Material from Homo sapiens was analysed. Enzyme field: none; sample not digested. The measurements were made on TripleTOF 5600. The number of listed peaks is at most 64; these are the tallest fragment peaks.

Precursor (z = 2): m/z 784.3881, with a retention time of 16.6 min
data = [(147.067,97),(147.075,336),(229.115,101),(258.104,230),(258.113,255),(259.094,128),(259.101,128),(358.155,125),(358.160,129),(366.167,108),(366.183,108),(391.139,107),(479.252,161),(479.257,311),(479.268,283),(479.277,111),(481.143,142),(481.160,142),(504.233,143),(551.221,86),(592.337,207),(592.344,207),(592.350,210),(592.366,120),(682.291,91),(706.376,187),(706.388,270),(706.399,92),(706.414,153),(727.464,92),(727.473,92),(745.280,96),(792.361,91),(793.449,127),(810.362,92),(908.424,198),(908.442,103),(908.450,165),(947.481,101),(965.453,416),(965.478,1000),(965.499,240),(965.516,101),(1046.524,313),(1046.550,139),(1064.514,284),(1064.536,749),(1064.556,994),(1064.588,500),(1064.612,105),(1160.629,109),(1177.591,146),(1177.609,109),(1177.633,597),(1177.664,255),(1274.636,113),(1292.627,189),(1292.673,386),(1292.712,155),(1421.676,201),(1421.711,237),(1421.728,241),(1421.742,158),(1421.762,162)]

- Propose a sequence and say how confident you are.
  ILHDINSDGVLDEQ (99%)

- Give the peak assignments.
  {"y1": 147.08, "y2-H2O": 258.10, "y2-NH3": 259.09, "internal LDE": 358.16, "internal LHD": 366.18, "y3": 391.14, "b4": 479.26, "y4": 504.23, "b5": 592.34, "b6": 706.39, "b7": 793.45, "b8": 908.45, "b9-H2O": 947.48, "b9": 965.48, "b10-H2O": 1046.52, "b10": 1064.54, "b11-NH3": 1160.63, "b11": 1177.63, "b12-H2O": 1274.64, "b12": 1292.63, "b13": 1421.68}

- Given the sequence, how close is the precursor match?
  The theoretical value, m/z 784.3836, yields a relative error of +5.8 ppm.

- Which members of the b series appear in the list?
  b4, b5, b6, b7, b8, b9, b10, b11, b12 and b13.